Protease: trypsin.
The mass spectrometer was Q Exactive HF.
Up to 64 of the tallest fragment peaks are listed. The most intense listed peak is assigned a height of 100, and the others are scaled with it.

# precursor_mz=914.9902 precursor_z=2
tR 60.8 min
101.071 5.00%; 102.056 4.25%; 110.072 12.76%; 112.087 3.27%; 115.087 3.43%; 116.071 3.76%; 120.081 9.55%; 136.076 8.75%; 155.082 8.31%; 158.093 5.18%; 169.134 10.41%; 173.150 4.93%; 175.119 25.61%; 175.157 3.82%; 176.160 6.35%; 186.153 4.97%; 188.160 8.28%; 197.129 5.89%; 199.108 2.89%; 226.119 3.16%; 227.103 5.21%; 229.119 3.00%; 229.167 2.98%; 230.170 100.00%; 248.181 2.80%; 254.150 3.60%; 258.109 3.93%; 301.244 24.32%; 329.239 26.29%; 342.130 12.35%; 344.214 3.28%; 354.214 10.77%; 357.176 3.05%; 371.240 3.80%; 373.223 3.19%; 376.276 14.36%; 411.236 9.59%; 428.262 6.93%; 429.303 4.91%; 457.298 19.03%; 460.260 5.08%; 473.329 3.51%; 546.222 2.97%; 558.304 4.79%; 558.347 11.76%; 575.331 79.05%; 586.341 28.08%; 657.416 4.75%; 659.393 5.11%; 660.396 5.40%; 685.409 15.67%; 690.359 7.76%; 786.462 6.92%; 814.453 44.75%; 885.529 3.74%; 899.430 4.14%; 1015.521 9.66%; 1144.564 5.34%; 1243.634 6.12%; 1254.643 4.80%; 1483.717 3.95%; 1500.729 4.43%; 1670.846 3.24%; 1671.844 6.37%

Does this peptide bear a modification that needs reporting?
Yep: a TMT 6/10/11-plex tag on the N-terminus.

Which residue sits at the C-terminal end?
R, arginine.

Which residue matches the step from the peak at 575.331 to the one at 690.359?
The match is aspartate (D): gap 115.028, residue mass 115.027.

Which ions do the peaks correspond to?
101.071: imm. Q | 102.056: imm. E | 112.087: imm. R-NH3 | 120.081: imm. F | 155.082: int(GP) | 158.093: y1-NH3 | 169.134: int(VP-CO) | 175.119: y1 | 197.129: int(VP) | 199.108: int(PE-CO) | 227.103: int(PE) | 229.119: int(EV) | 230.170: intact tag | 254.150: int(GPV) | 258.109: int(QE) | 301.244: a1 | 329.239: b1 | 342.130: int(PED) | 354.214: y3-NH3 | 357.176: int(QEV) | 371.240: y3 | 411.236: y4-NH3 | 428.262: y4 | 429.303: a2 | 457.298: b2 | 546.222: int(PEDFG) | 558.304: y5-NH3 | 558.347: a3 | 575.331: y5 | 586.341: b3 | 657.416: a4 | 685.409: b4 | 690.359: y6 | 786.462: a5 | 814.453: b5 | 899.430: y8-NH3 | 1015.521: y9 | 1144.564: y10 | 1243.634: y11 | 1254.643: b9 | 1483.717: y13-NH3 | 1500.729: y13

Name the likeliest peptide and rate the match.
1. [TMT6plex]-VQEVEVPEDFGPVR (confidence 0.99)

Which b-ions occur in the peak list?
b1, b2, b3, b4, b5 and b9.